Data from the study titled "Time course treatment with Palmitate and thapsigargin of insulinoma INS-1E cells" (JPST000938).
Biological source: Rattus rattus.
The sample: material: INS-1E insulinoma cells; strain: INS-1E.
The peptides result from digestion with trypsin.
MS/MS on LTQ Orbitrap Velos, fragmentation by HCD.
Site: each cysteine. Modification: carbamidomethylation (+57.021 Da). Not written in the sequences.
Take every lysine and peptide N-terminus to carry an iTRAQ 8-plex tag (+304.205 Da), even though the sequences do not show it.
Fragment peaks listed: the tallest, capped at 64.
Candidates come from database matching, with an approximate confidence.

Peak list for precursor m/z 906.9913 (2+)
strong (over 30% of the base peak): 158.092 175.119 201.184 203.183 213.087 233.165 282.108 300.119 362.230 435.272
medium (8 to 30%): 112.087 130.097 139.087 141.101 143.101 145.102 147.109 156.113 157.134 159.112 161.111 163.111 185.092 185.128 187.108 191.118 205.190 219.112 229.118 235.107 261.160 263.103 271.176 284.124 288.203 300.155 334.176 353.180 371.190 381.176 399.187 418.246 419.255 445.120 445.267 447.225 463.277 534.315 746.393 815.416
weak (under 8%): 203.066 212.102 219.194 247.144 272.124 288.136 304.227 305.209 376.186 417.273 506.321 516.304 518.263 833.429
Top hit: GTAPDSVFALDFLR
Probability: 99%
Elemental formula: C76[13C]7H129N20[15N]O24
Calculated mass: 1811.9725 Da
Precursor mass error: -2.4 ppm
Intensity explained: 50%
Backbone bonds with an ion: 8 of 13
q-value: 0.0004
Precursor neutral mass: 1811.968 Da
Labelled peaks: 112.087: R-NH3 immonium | 158.092: y1-NH3 | 175.119: y1 | 271.176: y2-NH3 | 282.108: PDS-H2O internal | 284.124: APD internal | 288.203: y2 | 300.119: PDS internal | 300.155: ALD internal | 305.209: intact tag | 334.176: SVF internal | 362.230: b1 | 376.186: LDF internal | 399.187: PDSV internal | 418.246: y3-NH3 | 435.272: y3 | 445.267: b2-H2O | 447.225: FALD internal | 463.277: b2 | 506.321: a3 | 516.304: b3-H2O | 534.315: b3 | 746.393: b5 | 815.416: b6-H2O | 833.429: b6